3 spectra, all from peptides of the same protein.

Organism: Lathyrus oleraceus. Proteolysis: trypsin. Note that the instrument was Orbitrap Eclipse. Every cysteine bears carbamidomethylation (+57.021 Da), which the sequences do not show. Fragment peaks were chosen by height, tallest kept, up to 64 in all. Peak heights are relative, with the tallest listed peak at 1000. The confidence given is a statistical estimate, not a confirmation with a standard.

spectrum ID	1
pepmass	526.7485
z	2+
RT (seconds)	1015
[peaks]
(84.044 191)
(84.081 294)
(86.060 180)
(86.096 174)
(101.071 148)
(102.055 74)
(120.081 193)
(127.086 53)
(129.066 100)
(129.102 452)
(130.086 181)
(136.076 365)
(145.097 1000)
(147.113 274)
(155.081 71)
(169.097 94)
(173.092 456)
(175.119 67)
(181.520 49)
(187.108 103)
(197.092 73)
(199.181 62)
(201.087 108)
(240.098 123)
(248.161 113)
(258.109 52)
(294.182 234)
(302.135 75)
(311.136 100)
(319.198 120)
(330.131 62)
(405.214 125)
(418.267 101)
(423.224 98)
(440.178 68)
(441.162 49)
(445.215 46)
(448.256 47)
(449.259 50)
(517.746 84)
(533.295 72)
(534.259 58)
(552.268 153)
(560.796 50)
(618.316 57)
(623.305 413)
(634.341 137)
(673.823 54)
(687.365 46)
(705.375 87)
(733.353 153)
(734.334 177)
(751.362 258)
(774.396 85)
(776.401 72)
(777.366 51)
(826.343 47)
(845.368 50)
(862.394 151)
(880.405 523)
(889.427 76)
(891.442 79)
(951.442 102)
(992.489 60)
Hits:
1) TAEQAEEFK (prob. 0.99)
Fragment ions: 84.044 = E-H2O immonium | 84.081 = K-NH3 immonium | 101.071 = Q immonium | 102.055 = E immonium | 120.081 = F immonium | 129.102 = y1-H2O | 130.086 = y1-NH3 | 145.097 = a2 | 147.113 = y1 | 155.081 = b2-H2O | 173.092 = b2 | 201.087 = internal-AE | 240.098 = internal-EQ-H2O | 258.109 = internal-EQ | 294.182 = y2 | 302.135 = b3 | 330.131 = internal-AEE | 405.214 = y3-H2O | 423.224 = y3 | 517.746 = precursor-H2O(2+) | 534.259 = y4-H2O | 552.268 = y4 | 623.305 = y5 | 733.353 = y6-H2O | 734.334 = y6-NH3 | 751.362 = y6 | 862.394 = y7-H2O | 880.405 = y7 | 951.442 = y8

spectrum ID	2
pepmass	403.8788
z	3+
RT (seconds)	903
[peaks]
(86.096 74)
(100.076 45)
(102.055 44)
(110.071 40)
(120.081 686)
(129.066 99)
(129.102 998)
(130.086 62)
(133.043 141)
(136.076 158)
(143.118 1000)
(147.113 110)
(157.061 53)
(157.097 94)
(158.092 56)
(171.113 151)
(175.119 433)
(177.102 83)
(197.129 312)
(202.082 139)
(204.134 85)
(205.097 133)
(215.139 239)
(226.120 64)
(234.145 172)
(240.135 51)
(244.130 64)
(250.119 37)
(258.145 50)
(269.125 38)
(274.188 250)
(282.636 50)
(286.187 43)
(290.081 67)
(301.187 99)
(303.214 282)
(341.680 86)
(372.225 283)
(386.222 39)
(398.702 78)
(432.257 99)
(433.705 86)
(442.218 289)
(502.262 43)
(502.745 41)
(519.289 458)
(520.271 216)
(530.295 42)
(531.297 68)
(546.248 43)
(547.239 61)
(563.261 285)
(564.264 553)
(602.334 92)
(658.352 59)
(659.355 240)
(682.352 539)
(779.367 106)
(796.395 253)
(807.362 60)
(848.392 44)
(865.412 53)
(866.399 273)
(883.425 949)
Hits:
1) AVGVSNYSEKR (prob. 0.99)
Fragment ions: 102.055 = E immonium | 129.102 = internal-VG-CO | 136.076 = Y immonium | 143.118 = a2 | 157.097 = internal-VG | 158.092 = y1-NH3 | 171.113 = b2 | 175.119 = y1 | 202.082 = internal-SN | 226.120 = internal-GVS-H2O | 240.135 = internal-EK-H2O | 244.130 = internal-GVS | 258.145 = internal-EK | 286.187 = y2-NH3 | 303.214 = y2 | 341.680 = y5(2+) | 398.702 = y6(2+) | 432.257 = y3 | 433.705 = y7-NH3(2+) | 442.218 = y7(2+) | 502.262 = y4-NH3 | 519.289 = y4 | 682.352 = y5 | 779.367 = y6-NH3 | 796.395 = y6 | 865.412 = y7-H2O | 866.399 = y7-NH3 | 883.425 = y7

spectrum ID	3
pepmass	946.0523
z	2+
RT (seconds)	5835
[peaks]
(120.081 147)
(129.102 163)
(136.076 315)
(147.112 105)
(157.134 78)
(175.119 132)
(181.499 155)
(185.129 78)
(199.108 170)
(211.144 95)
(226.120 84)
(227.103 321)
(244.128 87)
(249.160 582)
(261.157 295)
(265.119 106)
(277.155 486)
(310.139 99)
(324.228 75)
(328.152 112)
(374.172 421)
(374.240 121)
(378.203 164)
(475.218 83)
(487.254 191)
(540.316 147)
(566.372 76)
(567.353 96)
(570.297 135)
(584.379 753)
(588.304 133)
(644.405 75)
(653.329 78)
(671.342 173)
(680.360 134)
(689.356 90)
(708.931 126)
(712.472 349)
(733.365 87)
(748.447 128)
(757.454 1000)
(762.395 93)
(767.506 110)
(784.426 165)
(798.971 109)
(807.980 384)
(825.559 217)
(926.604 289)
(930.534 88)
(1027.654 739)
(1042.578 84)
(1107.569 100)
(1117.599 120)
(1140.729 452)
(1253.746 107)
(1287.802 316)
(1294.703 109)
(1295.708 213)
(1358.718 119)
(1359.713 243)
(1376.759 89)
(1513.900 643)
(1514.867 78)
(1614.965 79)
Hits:
1) IYTPEFLTTLKPLLNK (prob. 0.99)
Fragment ions: 120.081 = F immonium | 129.102 = y1-H2O | 136.076 = Y immonium | 147.112 = y1 | 199.108 = internal-TP | 211.144 = internal-PL | 227.103 = internal-PE | 244.128 = y2-NH3 | 249.160 = a2 | 261.157 = y2 | 265.119 = internal-YT | 277.155 = b2 | 310.139 = internal-TPE-H2O | 324.228 = internal-PLL | 328.152 = internal-TPE | 374.172 = internal-PEF | 374.240 = y3 | 378.203 = b3 | 475.218 = internal-TPEF | 487.254 = internal-PEFL | 567.353 = y5-NH3 | 584.379 = y5 | 588.304 = internal-PEFLT | 644.405 = y11(2+) | 689.356 = internal-PEFLTT | 708.931 = y12(2+) | 712.472 = y6 | 733.365 = b6-H2O | 748.447 = y13-H2O(2+) | 757.454 = y13(2+) | 798.971 = y14-H2O(2+) | 807.980 = y14(2+) | 825.559 = y7 | 926.604 = y8 | 1027.654 = y9 | 1140.729 = y10 | 1287.802 = y11 | 1513.900 = y13 | 1614.965 = y14

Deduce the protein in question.
NADP-dependent oxidoreductase domain-containing protein (KIW84_055380, A0A9D4X078, Pisum sativum).

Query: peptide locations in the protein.
AVGVSNYSEKR (220-230), IYTPEFLTTLKPLLNK (303-318), TAEQAEEFK (352-360).

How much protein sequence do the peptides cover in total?
Sequence coverage: 36/393 residues, 9%.